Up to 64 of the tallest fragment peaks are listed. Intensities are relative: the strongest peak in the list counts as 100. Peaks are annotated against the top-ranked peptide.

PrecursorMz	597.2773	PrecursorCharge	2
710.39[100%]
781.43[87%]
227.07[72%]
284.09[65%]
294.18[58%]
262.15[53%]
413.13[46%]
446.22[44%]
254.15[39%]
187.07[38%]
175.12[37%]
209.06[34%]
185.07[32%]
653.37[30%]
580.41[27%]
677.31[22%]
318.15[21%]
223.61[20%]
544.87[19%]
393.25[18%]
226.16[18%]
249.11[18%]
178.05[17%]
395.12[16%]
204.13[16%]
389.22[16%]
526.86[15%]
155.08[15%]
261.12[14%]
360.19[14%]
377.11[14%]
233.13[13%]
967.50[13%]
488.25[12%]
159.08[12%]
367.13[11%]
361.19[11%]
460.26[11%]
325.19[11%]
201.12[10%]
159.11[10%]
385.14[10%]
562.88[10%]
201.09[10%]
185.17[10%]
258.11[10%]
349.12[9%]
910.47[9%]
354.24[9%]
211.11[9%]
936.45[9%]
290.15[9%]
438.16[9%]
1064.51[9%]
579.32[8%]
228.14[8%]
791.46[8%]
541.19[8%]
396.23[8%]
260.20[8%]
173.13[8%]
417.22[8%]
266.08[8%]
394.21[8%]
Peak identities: {"294.18": "y2", "393.25": "y3", "653.37": "y5", "710.39": "y6", "781.43": "y7", "910.47": "y8", "967.50": "y9", "1064.51": "y10", "227.07": "b2", "284.09": "b3", "413.13": "b4", "541.19": "b6", "209.06": "b2-H2O", "266.08": "b3-H2O", "395.12": "b4-H2O", "385.14": "a4", "155.08": "GP internal", "159.08": "GE-CO internal", "187.07": "GE internal", "201.09": "EA internal", "233.13": "PY-CO internal", "258.11": "GEA internal", "261.12": "PY internal", "318.15": "GPY internal", "360.19": "PYV internal", "417.22": "GPYV internal"}
Peptide matches: {"EN(-nh3)GEAGPYVFK": "likely"}
Neutral mass: 1192.540 Da

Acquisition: The material is from Chlamydomonas reinhardtii. The study examines how the LHC-like protein LHL4, induced by UV-B and blue light photoreceptor signalling in Chlamydomonas reinhardtii, protects photosystem II under light stress. Crosslinking mass spectrometry was applied to LHL4-containing blue native gel bands from thylakoids to map its interaction with monomeric photosystem II core complexes. Cleavage enzyme: trypsin. Source instrument: Orbitrap Exploris 480.